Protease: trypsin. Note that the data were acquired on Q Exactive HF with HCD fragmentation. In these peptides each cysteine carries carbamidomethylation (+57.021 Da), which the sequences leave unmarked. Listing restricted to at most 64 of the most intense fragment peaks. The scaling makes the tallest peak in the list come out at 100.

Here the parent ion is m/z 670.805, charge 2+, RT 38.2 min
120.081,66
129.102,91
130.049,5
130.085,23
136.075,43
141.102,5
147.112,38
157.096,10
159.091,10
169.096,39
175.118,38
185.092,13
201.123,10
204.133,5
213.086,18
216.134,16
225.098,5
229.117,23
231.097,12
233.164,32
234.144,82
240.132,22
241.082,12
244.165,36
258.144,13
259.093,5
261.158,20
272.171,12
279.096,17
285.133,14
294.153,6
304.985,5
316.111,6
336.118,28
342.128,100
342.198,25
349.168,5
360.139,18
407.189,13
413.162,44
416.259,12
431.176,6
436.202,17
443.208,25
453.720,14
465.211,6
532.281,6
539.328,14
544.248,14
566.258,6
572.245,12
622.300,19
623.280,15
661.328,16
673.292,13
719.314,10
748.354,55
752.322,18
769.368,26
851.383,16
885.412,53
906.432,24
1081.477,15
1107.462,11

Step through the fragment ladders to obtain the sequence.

The precursor, m/z 670.805 with charge state 2+, has neutral mass 1339.595 Da.

The y ladder begins at 19.018 (water plus a proton) and is read from the C-terminus:
y1 147.112: +128.094 = K
y2 234.144: +87.032 = S
y3 349.168: +115.024 = D
y4 436.202: +87.034 = S
y(n) 622.300: +186.098 = possibly W, or S + V (order not shown)
y(n) 769.368: +147.068 = F
y(n) 906.432: +137.064 = H
Spacing between the final y ion and MH+: 434.17 = an open gap

b ions in order from the N-terminus, measured from a proton (1.007):
b2 279.096: +278.089 = possibly D + Y, or M + M(+15.99) (order not shown)
b3 336.118: +57.022 = G
b5 572.245: +236.127 = possibly H + V (order not shown)
b6 719.314: +147.069 = F
b(n) 1107.462: +388.148 = an open gap
Last b ion to whole peptide (MH+, less water): 215.13 = possibly K + S (order not shown)

The complement of y 906.432 lies 99.06 from b 336.118: V

Partial sequence: [278.089]GVHF[186.098]SDSK.

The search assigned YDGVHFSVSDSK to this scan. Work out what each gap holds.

278.089 = YD (calculated 278.090)
186.098 = SV (calculated 186.100)
The whole peptide comes to 1339.604 Da, against 1339.595 measured.

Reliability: 99%
Labelled peaks:
immonium F 120.08
y1-H2O 129.10
y1-NH3 130.09
immonium Y 136.08
y1 147.11
y2-H2O 216.13
y2 234.14
b2 279.10
internal-GVH 294.15
b3 336.12
y3 349.17
y4 436.20
y8(2+) 453.72
a5 544.25
b5 572.25
y6 622.30
b6 719.31
y7 769.37
y8 906.43
b10 1107.46